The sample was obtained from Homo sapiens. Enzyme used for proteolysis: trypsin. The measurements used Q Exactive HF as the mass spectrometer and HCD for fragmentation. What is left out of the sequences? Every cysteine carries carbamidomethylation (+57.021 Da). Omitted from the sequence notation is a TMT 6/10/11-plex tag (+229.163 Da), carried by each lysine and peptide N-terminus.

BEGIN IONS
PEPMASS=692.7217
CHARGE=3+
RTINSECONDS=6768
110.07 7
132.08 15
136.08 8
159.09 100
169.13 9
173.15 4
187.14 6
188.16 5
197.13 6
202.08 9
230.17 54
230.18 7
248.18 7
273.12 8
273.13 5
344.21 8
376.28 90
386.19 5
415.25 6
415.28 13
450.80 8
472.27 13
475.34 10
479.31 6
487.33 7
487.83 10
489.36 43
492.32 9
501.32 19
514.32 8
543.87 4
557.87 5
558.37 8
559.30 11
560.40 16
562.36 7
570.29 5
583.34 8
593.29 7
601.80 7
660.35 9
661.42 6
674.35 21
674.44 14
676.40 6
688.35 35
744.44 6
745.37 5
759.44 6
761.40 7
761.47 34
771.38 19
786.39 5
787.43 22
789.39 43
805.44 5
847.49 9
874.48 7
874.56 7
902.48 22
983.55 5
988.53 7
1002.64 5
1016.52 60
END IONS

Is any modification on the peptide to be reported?
No, there is none to report.

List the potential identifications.
NQSETLNWLSNAIK
ID confidence: 99%

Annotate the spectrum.
mz,ion
159.09,imm. W
202.08,int(SN)
230.17,intact tag
273.12,int(SNA)
344.21,b1
376.28,y1
472.27,b2
489.36,y2
559.30,b3
560.40,y3
660.35,a4
674.44,y4
688.35,b4
744.44,y5-NH3
761.40,a5
761.47,y5
771.38,b5-H2O
789.39,b5
874.48,a6
874.56,y6
902.48,b6
988.53,a7
1016.52,b7

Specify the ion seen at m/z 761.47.
The signal at m/z 761.47 is annotated y5: the last 5 residues (SNAIK), charge 1+.